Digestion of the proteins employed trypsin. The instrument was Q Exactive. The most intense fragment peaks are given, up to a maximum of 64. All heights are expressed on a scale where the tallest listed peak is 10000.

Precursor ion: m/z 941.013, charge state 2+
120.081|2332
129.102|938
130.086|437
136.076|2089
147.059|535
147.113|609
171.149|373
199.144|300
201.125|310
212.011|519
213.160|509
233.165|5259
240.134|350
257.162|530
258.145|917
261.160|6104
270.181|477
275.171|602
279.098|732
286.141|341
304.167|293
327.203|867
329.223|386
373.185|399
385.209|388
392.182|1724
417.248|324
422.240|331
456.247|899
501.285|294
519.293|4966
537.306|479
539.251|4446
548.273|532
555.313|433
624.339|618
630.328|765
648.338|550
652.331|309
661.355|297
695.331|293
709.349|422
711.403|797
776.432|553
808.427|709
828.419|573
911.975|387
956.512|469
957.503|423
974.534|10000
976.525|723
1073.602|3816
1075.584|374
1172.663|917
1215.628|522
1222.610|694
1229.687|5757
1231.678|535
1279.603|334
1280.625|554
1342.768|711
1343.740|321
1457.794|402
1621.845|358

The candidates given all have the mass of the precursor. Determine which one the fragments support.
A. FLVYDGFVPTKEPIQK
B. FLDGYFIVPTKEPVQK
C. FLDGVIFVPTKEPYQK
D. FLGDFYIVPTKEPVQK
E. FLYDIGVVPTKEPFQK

FLYDIGVVPTKEPFQK, choice E. Matched b and y ions stand at 4 for A, 3 for B, 3 for C, 3 for D and 18 for E.

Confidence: 99%
Fragment assignments: 974.534 [y8], 261.160 [b2], 1229.687 [y11], 233.165 [a2], 519.293 [y4], 539.251 [b4], 1073.602 [y9], 120.081 [Imm-F], 136.076 [Imm-Y], 392.182 [int LYD], 129.102 [y1-H2O], 258.145 [y2-NH3], 1172.663 [y10], 456.247 [int PTKE], 327.203 [int PTK], 630.328 [y5-H2O], 279.098 [int YD], 1342.768 [y12], 808.427 [b7], 624.339 [a5], 147.113 [y1], 275.171 [y2], 776.432 [y6], 648.338 [y5], 257.162 [y2-H2O], 537.306 [y9++], 270.181 [int IGV], 956.512 [y8-H2O], 130.086 [y1-NH3], 957.503 [y8-NH3], 709.349 [b6], 1457.794 [y13], 373.185 [int PFQ], 385.209 [int DIGV], 171.149 [int VV-CO], 286.141 [int DIG], 422.240 [y3], 652.331 [b5], 199.144 [int VV], 501.285 [y4-H2O]